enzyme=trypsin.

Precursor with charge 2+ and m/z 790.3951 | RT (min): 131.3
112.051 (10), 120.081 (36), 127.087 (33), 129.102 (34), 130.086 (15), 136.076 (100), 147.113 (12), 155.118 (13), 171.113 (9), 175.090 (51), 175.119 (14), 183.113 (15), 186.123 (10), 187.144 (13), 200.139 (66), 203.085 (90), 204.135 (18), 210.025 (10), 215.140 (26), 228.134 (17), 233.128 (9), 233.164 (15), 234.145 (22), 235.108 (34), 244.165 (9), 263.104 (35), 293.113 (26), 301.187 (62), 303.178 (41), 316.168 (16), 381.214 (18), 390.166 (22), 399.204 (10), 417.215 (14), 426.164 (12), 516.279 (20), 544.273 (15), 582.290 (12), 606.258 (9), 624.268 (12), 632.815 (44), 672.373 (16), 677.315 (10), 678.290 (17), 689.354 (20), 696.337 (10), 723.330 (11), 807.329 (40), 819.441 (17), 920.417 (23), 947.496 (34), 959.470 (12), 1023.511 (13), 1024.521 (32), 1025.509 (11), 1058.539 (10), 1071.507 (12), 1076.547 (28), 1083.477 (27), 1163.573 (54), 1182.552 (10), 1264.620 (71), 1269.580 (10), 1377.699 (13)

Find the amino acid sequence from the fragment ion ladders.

The 2+ precursor at m/z 790.3951 corresponds to a neutral mass of 1578.776 Da.

Start at 19.018 (water plus a proton) and follow the y series from the C-terminus:
y1 147.113: +128.095 = K
y2 234.145: +87.032 = S
y3 381.214: +147.069 = F
y4 544.273: +163.059 = Y
y5 672.373: +128.100 = K
y6 819.441: +147.068 = F
y(n) 947.496: +128.055 = a gap (could be Q, or A + G, in either order)
y(n) 1076.547: +129.051 = E
y(n) 1163.573: +87.026 = S
y(n) 1264.620: +101.047 = T
y(n) 1377.699: +113.079 = L/I
Interval from the last y ion to the full peptide (MH+): 202.08 = a gap (could be A + M, or T + T, in either order)

b ladder from the N-terminus, baseline proton = 1.007:
b2 203.085: +202.078 = a gap (could be A + M, or D + S, or T + T, in either order)
b3 316.168: +113.083 = L/I
b4 417.215: +101.047 = T

These singly charged ions give only part of the sequence: [202.078 Da]LTSE[128.055 Da]FKYFSK. Leu and Ile weigh the same, so both are written L.

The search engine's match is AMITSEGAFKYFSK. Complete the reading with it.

Gap 202.078 -> AM (202.078)
Gap 128.055 -> GA (128.059)
Its calculated mass is 1578.775 Da, and the precursor gives 1578.776.

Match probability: 99%
Explained peaks:
120.08,imm(F)
129.10,y1-H2O
130.09,y1-NH3
136.08,imm(Y)
147.11,y1
175.09,a2
187.14,int(IT-CO)
203.09,b2
215.14,int(IT)
234.15,y2
235.11,int(FS)
316.17,b3
381.21,y3
399.20,b4-H2O
417.22,b4
544.27,y4
582.29,y10++
632.82,y11++
672.37,y5
689.35,y12++
819.44,y6
947.50,y8
1058.54,y9-H2O
1076.55,y9
1163.57,y10
1182.55,b11-NH3
1264.62,y11
1377.70,y12